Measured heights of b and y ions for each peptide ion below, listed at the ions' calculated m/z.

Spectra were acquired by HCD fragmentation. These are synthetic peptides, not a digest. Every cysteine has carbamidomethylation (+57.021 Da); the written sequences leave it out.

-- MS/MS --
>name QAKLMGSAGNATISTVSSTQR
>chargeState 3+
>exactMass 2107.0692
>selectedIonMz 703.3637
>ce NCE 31
# m/z | intensity | ion
175.1190 | 10 | y1
200.1030 | 4 | b2
303.1775 | 2 | y2
328.1979 | 2 | b3
404.2252 | 3 | y3
422.7209 | 2 | b9++
441.2820 | 3 | b4
479.7424 | 7 | b10++
491.2572 | 16 | y4
515.2609 | 9 | b11++
565.7848 | 4 | b12++
572.3225 | 4 | b5
578.2892 | 55 | y5
622.3268 | 2 | b13++
629.3439 | 2 | b6
677.3577 | 30 | y6
716.3760 | 3 | b7
778.4053 | 31 | y7
787.4131 | 3 | b8
809.4169 | 2 | b17++
844.4346 | 5 | b9
865.4374 | 100 | y8
958.4775 | 4 | b10
978.5214 | 30 | y9
1029.5146 | 4 | b11
1079.5691 | 18 | y10
1130.5623 | 4 | b12
1150.6062 | 3 | y11

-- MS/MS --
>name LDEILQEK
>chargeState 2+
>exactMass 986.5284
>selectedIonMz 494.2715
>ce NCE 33
# m/z | intensity | ion
147.1128 | 85 | y1
229.1183 | 61 | b2
276.1554 | 27 | y2
358.1609 | 59 | b3
404.2140 | 29 | y3
471.2449 | 12 | b4
517.2980 | 74 | y4
630.3821 | 43 | y5
712.3876 | 3 | b6
759.4247 | 59 | y6
841.4302 | 11 | b7
874.4517 | 100 | y7

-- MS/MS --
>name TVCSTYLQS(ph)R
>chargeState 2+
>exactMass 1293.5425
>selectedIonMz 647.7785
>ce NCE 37
# m/z | intensity | ion
175.1190 | 79 | y1
201.1234 | 100 | b2
342.1173 | 15 | y2
361.1540 | 27 | b3
583.2599 | 29 | y4
746.3233 | 20 | y5
847.3710 | 19 | y6
934.4030 | 23 | y7
1094.4336 | 18 | y8

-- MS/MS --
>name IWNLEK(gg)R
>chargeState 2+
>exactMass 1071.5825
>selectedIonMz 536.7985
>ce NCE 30
# m/z | intensity | ion
175.1190 | 9 | y1
300.1707 | 24 | b2
414.2136 | 10 | b3
417.2568 | 8 | y2
480.2565 | 11 | y6++
527.2977 | 2 | b4
546.2994 | 20 | y3
659.3835 | 27 | y4
773.4265 | 100 | y5
959.5057 | 20 | y6

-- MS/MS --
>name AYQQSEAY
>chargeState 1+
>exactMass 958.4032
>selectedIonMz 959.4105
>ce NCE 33
# m/z | intensity | ion
182.0812 | 18 | y1
235.1077 | 69 | b2
253.1183 | 16 | y2
363.1663 | 100 | b3
469.1929 | 10 | y4
491.2249 | 30 | b4
578.2569 | 30 | b5
597.2515 | 11 | y5
707.2995 | 34 | b6
778.3366 | 6 | b7

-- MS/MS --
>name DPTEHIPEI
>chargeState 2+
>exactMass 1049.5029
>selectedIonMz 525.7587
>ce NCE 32
# m/z | intensity | ion
132.1019 | 80 | y1
213.0870 | 21 | b2
261.1445 | 7 | y2
314.1347 | 9 | b3
358.1973 | 100 | y3
395.6901 | 5 | b7++
443.1772 | 9 | b4
468.2453 | 10 | y8++
471.2813 | 7 | y4
580.2361 | 81 | b5
693.3203 | 98 | b6
838.4305 | 9 | y7

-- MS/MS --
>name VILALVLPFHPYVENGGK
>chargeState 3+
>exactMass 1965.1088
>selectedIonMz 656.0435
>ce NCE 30
# m/z | intensity | ion
147.1128 | 6 | y1
213.1598 | 93 | b2
261.1557 | 3 | y3
326.2438 | 29 | b3
375.1987 | 6 | y4
397.2809 | 54 | b4
500.7460 | 14 | y9++
504.2412 | 6 | y5
510.3650 | 14 | b5
574.2802 | 2 | y10++
603.3097 | 2 | y6
609.4334 | 2 | b6
622.8066 | 100 | y11++
679.3486 | 67 | y12++
728.8828 | 41 | y13++
766.3730 | 2 | y7
785.4248 | 44 | y14++
820.9434 | 49 | y15++
863.4258 | 63 | y8
877.4854 | 48 | y16++
1000.4847 | 12 | y9
1147.5531 | 6 | y10
1244.6058 | 55 | y11
1357.6899 | 8 | y12

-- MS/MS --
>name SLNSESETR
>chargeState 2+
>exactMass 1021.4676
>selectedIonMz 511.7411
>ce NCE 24
# m/z | intensity | ion
201.1234 | 61 | b2
276.1666 | 9 | y2
315.1663 | 10 | b3
411.6830 | 13 | y7++
492.2412 | 22 | y4
621.2839 | 10 | y5
708.3159 | 29 | y6
822.3588 | 100 | y7

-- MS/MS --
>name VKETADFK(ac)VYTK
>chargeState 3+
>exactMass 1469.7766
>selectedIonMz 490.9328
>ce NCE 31
# m/z | intensity | ion
147.1128 | 47 | y1
228.1707 | 10 | b2
248.1605 | 57 | y2
255.6497 | 4 | y4++
322.6661 | 5 | b6++
340.7025 | 9 | y5++
357.2133 | 9 | b3
411.2238 | 65 | y3
414.2367 | 15 | y6++
510.2922 | 100 | y4
529.2980 | 8 | b5
644.3250 | 38 | b6
680.3978 | 61 | y5
791.3934 | 24 | b7
827.4662 | 22 | y6
942.4931 | 12 | y7
961.4989 | 10 | b8
1060.5674 | 3 | b9